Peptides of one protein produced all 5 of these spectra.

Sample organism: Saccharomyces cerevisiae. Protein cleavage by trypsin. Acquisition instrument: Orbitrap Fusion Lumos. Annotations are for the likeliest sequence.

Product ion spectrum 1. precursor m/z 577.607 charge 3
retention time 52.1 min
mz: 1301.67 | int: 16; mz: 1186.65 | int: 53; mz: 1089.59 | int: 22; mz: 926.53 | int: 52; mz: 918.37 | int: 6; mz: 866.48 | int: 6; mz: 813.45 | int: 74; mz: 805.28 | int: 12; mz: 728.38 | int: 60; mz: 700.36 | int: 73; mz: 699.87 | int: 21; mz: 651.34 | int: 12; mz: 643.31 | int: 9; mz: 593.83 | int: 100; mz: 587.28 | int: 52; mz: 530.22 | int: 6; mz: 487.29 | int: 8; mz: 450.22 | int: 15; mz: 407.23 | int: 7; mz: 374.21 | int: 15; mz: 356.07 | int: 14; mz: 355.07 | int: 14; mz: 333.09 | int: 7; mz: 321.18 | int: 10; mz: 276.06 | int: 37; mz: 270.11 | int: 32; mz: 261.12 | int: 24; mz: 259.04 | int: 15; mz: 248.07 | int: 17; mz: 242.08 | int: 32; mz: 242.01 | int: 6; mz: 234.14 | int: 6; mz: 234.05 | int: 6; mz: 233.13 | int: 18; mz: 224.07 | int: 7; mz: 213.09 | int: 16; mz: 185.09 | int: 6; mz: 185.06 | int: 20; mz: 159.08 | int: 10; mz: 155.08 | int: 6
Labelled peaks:
234.14 y2+ +SK
321.18 y3+ +S
450.22 y4+ +E
587.28 y5+ +H
700.36 y6+ +I
813.45 y7+ +I
407.23 y7++
926.53 y8+ +I
1089.59 y9+ +Y
1186.65 y10+ +P
593.83 y10++
1301.67 y11+ +D
651.34 y11++
699.87 y12++ +P
728.38 y13++ +G
276.06 b2+ +N[Deamidated]C[Carbamidomethyl]
333.09 b3+ +G
805.28 b7+
918.37 b8+ +I
259.04 b2-NH3+
248.07 a2+
155.08 int. GP
185.09 int. PD-CO
213.09 int. PD
233.13 int. PY-CO
261.12 int. PY
270.11 int. GPD
374.21 int. PYI
487.29 int. PYII
Proposed peptide: N[Deamidated]C[Carbamidomethyl]GPDPYIIIHESSK (99%)

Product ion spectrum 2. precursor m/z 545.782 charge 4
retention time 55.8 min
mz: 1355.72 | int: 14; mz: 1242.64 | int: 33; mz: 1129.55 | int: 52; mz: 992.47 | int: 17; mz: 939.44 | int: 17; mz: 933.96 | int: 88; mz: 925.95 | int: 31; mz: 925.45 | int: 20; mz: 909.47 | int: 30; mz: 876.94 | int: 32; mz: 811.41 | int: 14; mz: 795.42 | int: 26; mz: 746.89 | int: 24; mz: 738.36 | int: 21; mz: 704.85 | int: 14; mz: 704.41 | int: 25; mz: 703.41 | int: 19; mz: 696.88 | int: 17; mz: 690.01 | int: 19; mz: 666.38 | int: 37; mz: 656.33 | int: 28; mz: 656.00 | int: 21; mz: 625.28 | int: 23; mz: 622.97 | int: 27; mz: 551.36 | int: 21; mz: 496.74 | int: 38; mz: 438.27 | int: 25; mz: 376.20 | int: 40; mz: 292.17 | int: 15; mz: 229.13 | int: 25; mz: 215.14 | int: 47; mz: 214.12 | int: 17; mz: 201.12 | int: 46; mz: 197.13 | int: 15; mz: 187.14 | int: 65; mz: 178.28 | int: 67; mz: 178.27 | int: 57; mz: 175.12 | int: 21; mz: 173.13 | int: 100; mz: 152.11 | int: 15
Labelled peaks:
438.27 y3+ +YKK
551.36 y4+ +I
666.38 y5+ +D
795.42 y6+ +E
909.47 y7+ +N
1129.55 y9+ +GY
1242.64 y10+ +I
1355.72 y11+ +L
746.89 y12++ +H
811.41 y13++ +E
876.94 y14++ +M
933.96 y15++ +N
622.97 y15+++
656.00 y16+++ +V
215.14 b2+ +LT
925.45 y15-NH3++
197.13 b2-H2O+
187.14 a2+
173.13 int. TV-CO
201.12 int. TV
214.12 int. VN
292.17 int. YK
656.33 y16+++ isotope
925.95 y15-NH3++ isotope
Proposed peptide: LTVNMEHLIGYNEDIYKK (99%)

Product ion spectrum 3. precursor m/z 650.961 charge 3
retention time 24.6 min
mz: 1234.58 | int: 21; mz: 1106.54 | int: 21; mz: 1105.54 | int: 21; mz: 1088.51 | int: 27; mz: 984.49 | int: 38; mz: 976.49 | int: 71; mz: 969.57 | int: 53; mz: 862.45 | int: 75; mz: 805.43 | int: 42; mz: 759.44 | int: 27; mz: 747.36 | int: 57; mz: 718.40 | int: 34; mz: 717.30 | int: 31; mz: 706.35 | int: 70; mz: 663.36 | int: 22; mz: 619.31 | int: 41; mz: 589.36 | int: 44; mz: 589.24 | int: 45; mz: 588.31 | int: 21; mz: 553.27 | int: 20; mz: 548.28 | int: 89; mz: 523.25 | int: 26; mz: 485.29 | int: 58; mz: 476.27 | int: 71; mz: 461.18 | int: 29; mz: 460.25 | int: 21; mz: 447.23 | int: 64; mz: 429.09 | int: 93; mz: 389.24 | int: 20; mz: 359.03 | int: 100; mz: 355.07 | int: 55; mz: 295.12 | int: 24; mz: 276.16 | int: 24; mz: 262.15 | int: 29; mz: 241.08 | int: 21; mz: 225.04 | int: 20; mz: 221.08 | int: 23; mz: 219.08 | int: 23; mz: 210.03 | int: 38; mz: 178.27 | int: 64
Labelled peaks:
276.16 y2+ +EK
389.24 y3+ +I
476.27 y4+ +S
589.36 y5+ +I
718.40 y6+ +E
805.43 y7+ +S
862.45 y8+ +G
976.49 y9+ +N
1105.54 y10+ +E
553.27 y10++
1234.58 y11+ +E
219.08 b2+ +AM[Oxidation]
461.18 b4+ +QN
589.24 b5+ +Q
717.30 b6+ +Q
1088.51 y10-NH3+
1106.54 y10+ isotope
Proposed peptide: AM[Oxidation]QNQQEENGSEISIEK (99%)

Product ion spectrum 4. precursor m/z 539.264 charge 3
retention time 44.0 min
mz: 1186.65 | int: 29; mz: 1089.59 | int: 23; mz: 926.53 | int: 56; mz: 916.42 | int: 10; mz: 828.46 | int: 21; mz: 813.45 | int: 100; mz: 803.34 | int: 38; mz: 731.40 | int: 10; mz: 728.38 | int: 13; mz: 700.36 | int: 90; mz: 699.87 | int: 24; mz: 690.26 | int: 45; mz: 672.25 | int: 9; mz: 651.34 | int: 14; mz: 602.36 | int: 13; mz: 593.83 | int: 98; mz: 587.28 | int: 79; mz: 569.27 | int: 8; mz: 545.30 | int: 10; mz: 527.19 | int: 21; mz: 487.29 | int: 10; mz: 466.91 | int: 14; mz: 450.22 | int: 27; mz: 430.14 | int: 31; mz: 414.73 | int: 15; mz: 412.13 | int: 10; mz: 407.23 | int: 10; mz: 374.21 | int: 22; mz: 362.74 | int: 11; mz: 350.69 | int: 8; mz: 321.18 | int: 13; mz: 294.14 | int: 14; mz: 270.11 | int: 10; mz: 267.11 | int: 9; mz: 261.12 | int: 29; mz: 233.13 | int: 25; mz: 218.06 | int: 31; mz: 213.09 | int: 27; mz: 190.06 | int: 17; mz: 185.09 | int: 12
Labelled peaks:
321.18 y3+ +SSK
450.22 y4+ +E
587.28 y5+ +H
294.14 y5++
700.36 y6+ +I
350.69 y6++
813.45 y7+ +I
407.23 y7++
926.53 y8+ +I
1089.59 y9+ +Y
545.30 y9++
1186.65 y10+ +P
593.83 y10++
651.34 y11++ +D
699.87 y12++ +P
466.91 y12+++
728.38 y13++ +G
218.06 b2+ +C[Carbamidomethyl]G
430.14 b4+ +PD
527.19 b5+ +P
690.26 b6+ +Y
803.34 b7+ +I
916.42 b8+ +I
569.27 y5-H2O+
412.13 b4-H2O+
672.25 b6-H2O+
190.06 a2+
185.09 int. PD-CO
213.09 int. PD
233.13 int. PY-CO
261.12 int. PY
267.11 int. HE
270.11 int. GPD
374.21 int. PYI
487.29 int. PYII
Proposed peptide: C[Carbamidomethyl]GPDPYIIIHESSK (99%)

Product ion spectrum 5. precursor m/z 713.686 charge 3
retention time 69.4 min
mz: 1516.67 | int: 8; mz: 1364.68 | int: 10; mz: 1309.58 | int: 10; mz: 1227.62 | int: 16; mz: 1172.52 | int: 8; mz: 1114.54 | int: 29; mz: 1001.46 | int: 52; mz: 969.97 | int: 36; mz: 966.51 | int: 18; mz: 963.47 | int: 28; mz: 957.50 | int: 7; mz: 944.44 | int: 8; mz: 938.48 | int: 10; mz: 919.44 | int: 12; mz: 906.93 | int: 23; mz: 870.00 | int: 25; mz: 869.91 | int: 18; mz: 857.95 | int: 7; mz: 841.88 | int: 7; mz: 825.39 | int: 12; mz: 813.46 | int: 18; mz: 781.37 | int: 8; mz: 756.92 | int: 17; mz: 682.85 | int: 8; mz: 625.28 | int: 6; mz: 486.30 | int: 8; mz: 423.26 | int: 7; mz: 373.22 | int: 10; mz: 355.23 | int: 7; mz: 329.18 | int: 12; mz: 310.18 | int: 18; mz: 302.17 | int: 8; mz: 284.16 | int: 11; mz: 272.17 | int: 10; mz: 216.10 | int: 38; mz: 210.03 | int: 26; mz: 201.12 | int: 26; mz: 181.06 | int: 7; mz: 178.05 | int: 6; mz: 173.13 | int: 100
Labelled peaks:
310.18 y2+ +YK
423.26 y3+ +I
781.37 y6+ +NED
944.44 y7+ +Y
1001.46 y8+ +G
1114.54 y9+ +I
1227.62 y10+ +L
1364.68 y11+ +H
682.85 y11++
869.91 y14++ +NME
919.44 y15++ +V
969.97 y16++ +T
201.12 b2+ +SL
302.17 b3+ +T
284.16 b3-H2O+
906.93 b16-NH3++
173.13 a2+
Proposed peptide: SLTVNMEHLIGYNEDIYK (99%)

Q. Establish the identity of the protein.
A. Minichromosome maintenance protein 5 (MCM5, P29496).

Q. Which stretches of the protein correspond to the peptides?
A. SLTVNMEHLIGYNEDIYK (60-77), LTVNMEHLIGYNEDIYKK (61-78), NCGPDPYIIIHESSK (235-249), CGPDPYIIIHESSK (236-249), AMQNQQEENGSEISIEK (582-598).

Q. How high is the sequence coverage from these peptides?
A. Sequence coverage: 51/775 residues, 7%.